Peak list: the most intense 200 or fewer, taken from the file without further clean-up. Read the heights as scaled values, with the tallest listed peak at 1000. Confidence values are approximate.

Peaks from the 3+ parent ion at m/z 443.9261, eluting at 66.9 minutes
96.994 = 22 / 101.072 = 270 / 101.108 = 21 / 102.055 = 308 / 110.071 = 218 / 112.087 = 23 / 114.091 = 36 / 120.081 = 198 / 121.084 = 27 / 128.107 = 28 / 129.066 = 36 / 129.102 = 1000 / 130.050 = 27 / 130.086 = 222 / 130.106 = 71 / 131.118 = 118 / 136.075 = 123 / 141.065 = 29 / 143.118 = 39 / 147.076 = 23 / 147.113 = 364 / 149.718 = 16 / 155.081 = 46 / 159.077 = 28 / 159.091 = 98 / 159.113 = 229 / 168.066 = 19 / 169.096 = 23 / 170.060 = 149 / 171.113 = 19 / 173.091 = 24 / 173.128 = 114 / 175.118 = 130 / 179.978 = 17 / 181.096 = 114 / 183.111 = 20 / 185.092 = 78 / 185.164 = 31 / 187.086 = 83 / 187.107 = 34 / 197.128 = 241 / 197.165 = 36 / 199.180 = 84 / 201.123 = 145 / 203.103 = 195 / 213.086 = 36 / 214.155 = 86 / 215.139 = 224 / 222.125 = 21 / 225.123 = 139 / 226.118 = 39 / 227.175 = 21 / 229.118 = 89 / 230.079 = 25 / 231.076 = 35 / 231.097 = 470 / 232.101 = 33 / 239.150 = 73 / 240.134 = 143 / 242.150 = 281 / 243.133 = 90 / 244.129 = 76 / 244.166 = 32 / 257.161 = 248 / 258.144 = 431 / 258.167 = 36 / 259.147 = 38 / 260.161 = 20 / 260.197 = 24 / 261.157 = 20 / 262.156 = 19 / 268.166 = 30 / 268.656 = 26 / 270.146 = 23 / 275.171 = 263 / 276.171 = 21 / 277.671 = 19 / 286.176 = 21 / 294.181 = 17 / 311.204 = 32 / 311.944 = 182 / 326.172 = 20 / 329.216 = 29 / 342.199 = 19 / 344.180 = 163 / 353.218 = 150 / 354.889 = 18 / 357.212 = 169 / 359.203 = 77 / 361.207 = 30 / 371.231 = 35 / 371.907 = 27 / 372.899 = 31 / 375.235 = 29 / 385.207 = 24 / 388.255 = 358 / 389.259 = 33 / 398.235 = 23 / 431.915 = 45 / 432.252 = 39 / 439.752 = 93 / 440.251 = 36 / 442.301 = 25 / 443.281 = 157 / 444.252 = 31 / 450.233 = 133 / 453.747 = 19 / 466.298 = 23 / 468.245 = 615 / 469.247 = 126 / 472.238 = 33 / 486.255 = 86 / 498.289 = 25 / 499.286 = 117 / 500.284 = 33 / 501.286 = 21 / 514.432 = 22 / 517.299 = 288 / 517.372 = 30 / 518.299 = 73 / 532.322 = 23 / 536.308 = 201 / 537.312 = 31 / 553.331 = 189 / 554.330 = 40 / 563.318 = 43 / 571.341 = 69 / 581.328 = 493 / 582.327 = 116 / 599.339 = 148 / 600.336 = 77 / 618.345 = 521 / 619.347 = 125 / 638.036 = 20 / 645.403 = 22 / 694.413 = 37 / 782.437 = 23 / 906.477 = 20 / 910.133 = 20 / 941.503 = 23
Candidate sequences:
1) ELKDLLTELQK (0.99)
Modified residues: none; Chemical formula: C59H104N14O20; Monoisotopic mass: 1328.7551 Da; Share of listed intensity explained: 64%; Protein: Kinectin (KTN1, Q86UP2); Protein positions: 1229-1239; Species: Homo sapiens; Order not shown by the fragments: E1-L2
Annotated peaks: y_1 at 147.11, y_2 at 275.17, y_3 at 388.26, y_4 at 517.30, y_5 at 618.35, b_2 at 243.13, b_3 at 371.23, b_4 at 486.26, b_5 at 599.34, y_1-H2O at 129.10, y_1-NH3 at 130.09, y_2-H2O at 257.16, y_2-NH3 at 258.14, y_4-H2O at 499.29, y_6-H2O++ at 357.21, b_2-H2O at 225.12, b_3-H2O at 353.22, b_4-H2O at 468.25, b_5-H2O at 581.33, b_6-H2O at 694.41, b_7-H2O++ at 398.24, a_1 at 102.06, a_2 at 215.14, a_5 at 571.34, int. LL-CO at 199.18, int. DL-CO at 201.12, int. TE-CO at 203.10, int. TE-H2O at 213.09, int. LQ-CO at 214.16, int. LL at 227.18, int. DL at 229.12, int. TE at 231.10, int. LQ at 242.15, int. KD at 244.13, int. LTE-H2O at 326.17, int. DLL at 342.20, int. LTE at 344.18, int. TELQ at 472.24, Imm-Q at 101.07, Imm-K at 101.11, y_1-H2O 13C at 130.11, int. TE 13C at 232.10, y_2-NH3 13C at 259.15, y_2 13C at 276.17, y_3 13C at 389.26, b_4-H2O 13C at 469.25, y_4 13C at 518.30, b_5-H2O 13C at 582.33, y_5 13C at 619.35

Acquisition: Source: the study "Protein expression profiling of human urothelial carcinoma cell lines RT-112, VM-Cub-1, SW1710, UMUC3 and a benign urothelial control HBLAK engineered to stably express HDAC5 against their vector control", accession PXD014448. The sample analysed here came from Homo sapiens. Sample details: strain: RT-112; material: cultured cells; genotype: empty vector control; health: urothelial carcinoma; medium: DMEM GlutaMAX with 10% fetal calf serum. Digestion of the proteins employed trypsin. Instrument and fragmentation method: Q Exactive, HCD.